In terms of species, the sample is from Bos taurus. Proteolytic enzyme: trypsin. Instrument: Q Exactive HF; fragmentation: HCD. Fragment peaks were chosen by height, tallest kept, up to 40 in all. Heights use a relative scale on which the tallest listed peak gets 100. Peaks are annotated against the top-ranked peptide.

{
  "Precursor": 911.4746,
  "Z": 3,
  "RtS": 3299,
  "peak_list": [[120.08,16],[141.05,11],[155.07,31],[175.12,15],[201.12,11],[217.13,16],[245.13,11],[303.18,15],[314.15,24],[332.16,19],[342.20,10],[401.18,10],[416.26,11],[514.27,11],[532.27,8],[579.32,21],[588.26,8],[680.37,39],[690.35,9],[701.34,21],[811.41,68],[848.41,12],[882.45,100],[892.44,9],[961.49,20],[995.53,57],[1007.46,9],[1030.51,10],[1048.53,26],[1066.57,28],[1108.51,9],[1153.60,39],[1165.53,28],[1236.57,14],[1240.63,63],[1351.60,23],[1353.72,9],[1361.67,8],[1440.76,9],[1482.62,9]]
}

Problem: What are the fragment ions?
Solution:
  175.12 y1
  303.18 y3
  416.26 y4
  579.32 y5
  680.37 y6
  811.41 y7
  882.45 y8
  995.53 y9
  1066.57 y10
  1153.60 y11
  1240.63 y12
  1353.72 y13
  1440.76 y14
  588.26 b5
  701.34 b6
  848.41 b7
  961.49 b8
  1048.53 b9
  690.35 b12++
  1030.51 b9-H2O
  1361.67 b12-H2O
  201.12 int(LS)
  217.13 int(PF-CO)
  245.13 int(PF)
  314.15 int(SPF-H2O)
  332.16 int(SPF)
  532.27 int(PFSIS)
  120.08 immonium F

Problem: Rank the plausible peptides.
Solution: SEKENIFLSPFSISSALAMTYLGAR
Conf.: near certain, 99%

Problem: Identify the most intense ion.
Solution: The signal at m/z 882.45 is annotated y8: the last 8 residues (AMTYLGAR), charge 1+.

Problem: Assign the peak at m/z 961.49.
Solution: m/z 961.49 represents b8, namely the first 8 residues (SEKENIFL), charge 1+.

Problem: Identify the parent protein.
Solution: Serpin domain-containing protein (LOC786410, F1MMS7), residues 55 to 79; the same sequence is also encoded elsewhere (other genes: 5).